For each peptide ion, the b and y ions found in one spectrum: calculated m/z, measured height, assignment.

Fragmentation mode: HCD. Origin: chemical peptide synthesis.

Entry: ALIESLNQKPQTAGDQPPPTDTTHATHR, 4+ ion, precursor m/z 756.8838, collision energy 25
175.12 ... 3% (y1); 185.13 ... 33% (b2); 298.21 ... 21% (b3); 311.16 ... 1% (y5++); 361.69 ... 1% (y6++)
411.87 ... 1% (y11+++); 412.21 ... 4% (y7++); 413.23 ... 2% (y3); 427.26 ... 11% (b4); 444.22 ... 18% (y12+++)
484.26 ... 2% (y4); 486.91 ... 1% (y13+++); 514.29 ... 7% (b5); 520.25 ... 1% (y9++); 525.25 ... 1% (y14+++)
544.26 ... 1% (y15+++); 567.94 ... 1% (y16+++); 568.78 ... 4% (y10++); 601.62 ... 1% (y17+++); 611.84 ... 1% (b11++)
617.30 ... 20% (y11++); 621.32 ... 2% (y5); 627.37 ... 4% (b6); 644.30 ... 1% (y18+++); 662.37 ... 2% (b12++)
665.83 ... 100% (y12++); 676.66 ... 11% (y19+++); 697.89 ... 1% (b13++); 719.35 ... 11% (y20+++); 726.40 ... 1% (b14++)
729.86 ... 5% (y13++); 741.41 ... 2% (b7); 762.04 ... 5% (y21+++); 783.91 ... 2% (b15++); 787.37 ... 3% (y14++)
800.05 ... 21% (y22+++); 815.88 ... 14% (y15++); 823.42 ... 1% (y7); 837.75 ... 9% (y23+++); 847.94 ... 2% (b16++)
851.40 ... 5% (y16++); 866.76 ... 30% (y24+++); 869.47 ... 3% (b8); 901.92 ... 3% (y17++); 905.12 ... 2% (b26+++)
909.77 ... 27% (y25+++); 938.44 ... 1% (y8); 947.47 ... 10% (y26+++); 997.57 ... 1% (b9); 1014.48 ... 8% (y19++)
1039.49 ... 1% (y9); 1078.53 ... 1% (y20++); 1136.54 ... 3% (y10); 1222.68 ... 1% (b11); 1233.60 ... 7% (y11)
1323.73 ... 1% (b12); 1330.65 ... 3% (y12); 1566.81 ... 1% (b15); 1694.87 ... 1% (b16)

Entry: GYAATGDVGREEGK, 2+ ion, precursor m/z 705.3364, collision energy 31
147.11 ... 9% (y1); 204.13 ... 27% (y2); 221.09 ... 61% (b2); 292.13 ... 100% (b3); 333.18 ... 6% (y3)
363.17 ... 19% (b4); 387.71 ... 3% (y7++); 462.22 ... 3% (y4); 464.21 ... 12% (b5); 473.73 ... 5% (y9++)
521.24 ... 1% (b6); 524.26 ... 32% (y10++); 559.78 ... 48% (y11++); 595.29 ... 70% (y12++); 632.28 ... 1% (b13++)
636.26 ... 8% (b7); 675.34 ... 28% (y6); 676.83 ... 9% (y13++); 735.33 ... 2% (b8); 774.41 ... 54% (y7)
889.44 ... 17% (y8); 946.46 ... 85% (y9); 948.45 ... 4% (b10); 1047.51 ... 87% (y10); 1077.50 ... 6% (b11)
1118.54 ... 41% (y11); 1189.58 ... 22% (y12); 1206.54 ... 17% (b12); 1263.56 ... 5% (b13)

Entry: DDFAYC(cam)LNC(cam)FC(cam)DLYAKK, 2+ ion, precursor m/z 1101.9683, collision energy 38
147.11 ... 9% (y1); 231.06 ... 32% (b2); 275.21 ... 18% (y2); 346.24 ... 21% (y3); 378.13 ... 100% (b3)
449.17 ... 50% (b4); 509.31 ... 25% (y4); 612.23 ... 8% (b5); 622.39 ... 21% (y5); 659.80 ... 1% (y10++)
737.42 ... 9% (y6); 772.26 ... 2% (b6); 796.36 ... 1% (y12++); 885.34 ... 1% (b7); 897.45 ... 12% (y7)
1044.52 ... 10% (y8); 1204.55 ... 10% (y9); 1318.59 ... 14% (y10); 1431.68 ... 6% (y11); 1591.71 ... 5% (y12)
1754.77 ... 1% (y13)

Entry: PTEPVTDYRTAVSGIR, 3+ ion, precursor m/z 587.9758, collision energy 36
175.12 ... 20% (y1); 199.11 ... 14% (b2); 328.15 ... 9% (b3); 432.26 ... 3% (y4); 511.79 ... 91% (y9++)
602.36 ... 2% (y6); 619.83 ... 11% (y11++); 669.36 ... 9% (y12++); 703.41 ... 9% (y7); 717.89 ... 100% (y13++)
782.41 ... 23% (y14++); 832.93 ... 40% (y15++)

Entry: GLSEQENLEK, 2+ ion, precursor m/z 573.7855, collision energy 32
147.11 ... 20% (y1); 171.11 ... 40% (b2); 258.14 ... 30% (b3); 276.16 ... 15% (y2); 380.70 ... 4% (y6++)
389.24 ... 11% (y3); 488.73 ... 5% (y8++); 503.28 ... 18% (y4); 632.33 ... 24% (y5); 760.38 ... 45% (y6)
871.42 ... 8% (b8); 889.43 ... 17% (y7); 976.46 ... 100% (y8)

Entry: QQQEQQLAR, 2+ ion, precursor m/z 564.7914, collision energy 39
175.12 ... 100% (y1); 246.16 ... 20% (y2); 257.12 ... 14% (b2); 359.24 ... 14% (y3); 615.36 ... 14% (y5)
744.40 ... 39% (y6); 872.46 ... 18% (y7)

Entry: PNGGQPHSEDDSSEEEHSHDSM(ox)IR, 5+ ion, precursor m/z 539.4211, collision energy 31
175.12 ... 14% (y1); 212.10 ... 30% (b2); 326.15 ... 9% (b4); 333.49 ... 8% (y8+++); 344.66 ... 10% (b7++)
376.50 ... 8% (y9+++); 431.20 ... 11% (y7++); 452.70 ... 11% (b9++); 454.20 ... 18% (b5); 491.54 ... 18% (y12+++)
499.73 ... 41% (y8++); 510.21 ... 49% (b10++); 522.27 ... 24% (y4); 564.25 ... 36% (y9++); 567.73 ... 100% (b11++)
611.24 ... 27% (b12++); 628.77 ... 97% (y10++); 654.76 ... 9% (b13++); 688.32 ... 14% (b7); 693.29 ... 61% (y11++)
736.81 ... 59% (y12++); 747.30 ... 31% (y19+++); 774.36 ... 11% (y6); 828.00 ... 13% (y22+++); 861.39 ... 12% (y7)
1003.39 ... 11% (y17++)

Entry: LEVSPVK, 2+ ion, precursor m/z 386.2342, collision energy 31
147.11 ... 52% (y1); 243.13 ... 53% (b2); 246.18 ... 12% (y2); 329.69 ... 3% (y6++); 343.23 ... 85% (y3)
430.27 ... 49% (y4); 529.33 ... 100% (y5); 658.38 ... 96% (y6)

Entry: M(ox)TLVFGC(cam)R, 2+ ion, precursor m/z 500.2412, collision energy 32
175.12 ... 14% (y1); 249.09 ... 48% (b2); 270.12 ... 1% (y4++); 319.66 ... 2% (y5++); 335.15 ... 2% (y2)
362.17 ... 19% (b3); 376.20 ... 1% (y6++); 392.17 ... 30% (y3); 461.24 ... 2% (b4); 539.24 ... 100% (y4)
638.31 ... 85% (y5); 751.39 ... 54% (y6); 852.44 ... 13% (y7)

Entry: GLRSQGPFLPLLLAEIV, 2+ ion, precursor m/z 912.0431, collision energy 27
118.09 ... 2% (y1); 231.17 ... 17% (y2); 360.21 ... 3% (y3); 431.25 ... 3% (y4); 478.77 ... 4% (b9++)
527.30 ... 14% (b10++); 542.30 ... 11% (b5); 544.33 ... 3% (y5); 583.84 ... 46% (b11++); 599.33 ... 8% (b6)
640.38 ... 100% (b12++); 696.92 ... 89% (b13++); 732.44 ... 87% (b14++); 796.96 ... 95% (b15++); 843.45 ... 11% (b8)
853.50 ... 16% (b16++); 867.55 ... 18% (y8); 956.53 ... 89% (b9); 1166.67 ... 23% (b11); 1279.75 ... 31% (b12)
1392.84 ... 17% (b13); 1463.87 ... 11% (b14); 1592.92 ... 7% (b15)

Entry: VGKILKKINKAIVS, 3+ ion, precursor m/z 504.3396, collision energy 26
106.05 ... 49% (y1); 157.10 ... 6% (b2); 205.12 ... 29% (y2); 285.19 ... 7% (b3); 384.28 ... 18% (b7++)
398.28 ... 8% (b4); 436.78 ... 14% (y8++); 440.82 ... 11% (b8++); 511.36 ... 8% (b5); 517.33 ... 4% (y5)
557.37 ... 13% (y10++); 561.89 ... 12% (b10++); 597.41 ... 18% (b11++); 613.91 ... 27% (y11++); 631.38 ... 8% (y6)
639.46 ... 9% (b6); 653.95 ... 100% (b12++); 677.96 ... 12% (y12++); 703.48 ... 58% (b13++); 706.47 ... 42% (y13++)
744.46 ... 7% (y7)

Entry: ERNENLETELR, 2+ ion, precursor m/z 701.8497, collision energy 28
175.12 ... 27% (y1); 286.15 ... 8% (b2); 288.20 ... 97% (y2); 518.29 ... 29% (y4); 529.24 ... 12% (b4)
637.33 ... 100% (y10++); 643.28 ... 2% (b5); 647.34 ... 7% (y5); 756.36 ... 3% (b6); 760.42 ... 6% (y6)
874.46 ... 20% (y7); 885.41 ... 28% (b7); 986.45 ... 9% (b8); 1003.51 ... 5% (y8); 1115.50 ... 72% (b9)
1117.55 ... 22% (y9); 1228.58 ... 13% (b10)

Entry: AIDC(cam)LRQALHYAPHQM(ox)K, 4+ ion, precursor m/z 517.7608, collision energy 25
147.11 ... 1% (y1); 185.13 ... 9% (b2); 328.66 ... 1% (y5++); 422.21 ... 1% (y3); 445.71 ... 1% (y7++)
447.90 ... 2% (b11+++); 464.74 ... 1% (b8++); 499.26 ... 2% (y12+++); 514.24 ... 5% (y8++); 521.28 ... 1% (b9++)
536.95 ... 1% (y13+++); 559.27 ... 1% (y4); 570.78 ... 1% (y9++); 589.81 ... 1% (b10++); 590.30 ... 6% (y14+++)
606.30 ... 1% (y10++); 628.64 ... 100% (y15+++); 641.31 ... 2% (b16+++); 656.32 ... 3% (y5); 666.33 ... 10% (y16+++)
670.33 ... 1% (y11++); 671.34 ... 18% (b11++); 727.36 ... 2% (y6); 857.43 ... 1% (b7); 890.42 ... 1% (y7)

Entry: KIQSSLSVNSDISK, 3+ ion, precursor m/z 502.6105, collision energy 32
147.11 ... 7% (y1); 234.14 ... 26% (y2); 242.19 ... 1% (b2); 272.66 ... 1% (b5++); 332.17 ... 1% (y6++)
347.23 ... 15% (y3); 370.24 ... 6% (b3); 372.72 ... 5% (b7++); 381.70 ... 1% (y7++); 422.25 ... 1% (b8++)
457.28 ... 4% (b4); 462.26 ... 11% (y4); 544.31 ... 26% (b5); 549.29 ... 32% (y5); 657.39 ... 24% (b6)
663.33 ... 100% (y6); 744.43 ... 32% (b7); 762.40 ... 20% (y7); 843.49 ... 5% (b8); 849.43 ... 23% (y8)
962.52 ... 2% (y9); 1159.60 ... 1% (b11)